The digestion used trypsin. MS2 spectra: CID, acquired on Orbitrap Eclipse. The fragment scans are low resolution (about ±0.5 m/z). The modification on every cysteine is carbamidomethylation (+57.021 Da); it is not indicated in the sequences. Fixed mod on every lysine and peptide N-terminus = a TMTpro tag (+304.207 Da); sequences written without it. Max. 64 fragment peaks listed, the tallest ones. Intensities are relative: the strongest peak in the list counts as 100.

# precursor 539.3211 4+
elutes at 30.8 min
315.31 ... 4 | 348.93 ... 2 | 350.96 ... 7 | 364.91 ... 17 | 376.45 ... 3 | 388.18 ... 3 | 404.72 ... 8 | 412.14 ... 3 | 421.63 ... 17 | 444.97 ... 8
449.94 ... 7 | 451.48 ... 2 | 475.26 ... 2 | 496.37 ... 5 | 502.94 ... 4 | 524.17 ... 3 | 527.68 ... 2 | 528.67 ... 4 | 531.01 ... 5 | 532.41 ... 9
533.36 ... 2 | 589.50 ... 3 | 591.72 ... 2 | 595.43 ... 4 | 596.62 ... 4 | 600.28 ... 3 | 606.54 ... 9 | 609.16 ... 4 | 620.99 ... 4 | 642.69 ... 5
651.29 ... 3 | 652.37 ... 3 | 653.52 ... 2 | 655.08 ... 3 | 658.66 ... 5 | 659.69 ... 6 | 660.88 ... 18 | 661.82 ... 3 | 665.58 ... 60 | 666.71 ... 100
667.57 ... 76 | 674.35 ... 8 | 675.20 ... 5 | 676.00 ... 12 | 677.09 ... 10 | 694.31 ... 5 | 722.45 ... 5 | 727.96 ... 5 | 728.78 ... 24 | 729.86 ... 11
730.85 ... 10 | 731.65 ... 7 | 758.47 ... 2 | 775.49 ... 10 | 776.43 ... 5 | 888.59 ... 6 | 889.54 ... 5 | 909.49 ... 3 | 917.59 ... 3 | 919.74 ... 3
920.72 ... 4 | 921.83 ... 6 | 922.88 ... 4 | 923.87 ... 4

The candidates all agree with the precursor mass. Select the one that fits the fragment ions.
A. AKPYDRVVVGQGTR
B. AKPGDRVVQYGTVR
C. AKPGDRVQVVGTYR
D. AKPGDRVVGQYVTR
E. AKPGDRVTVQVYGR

C, namely AKPGDRVQVVGTYR. Totals of matched b and y ions: 6 for A, 12 for B, 17 for C, 11 for D and 11 for E.

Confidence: 90%
Fragment matches: b2++ = 404.72, y4+ = 496.37, y5+ = 595.43, b12+++ = 606.54, b13+++ = 660.88, b7++ = 666.71, y12++ = 674.35, y6+ = 694.31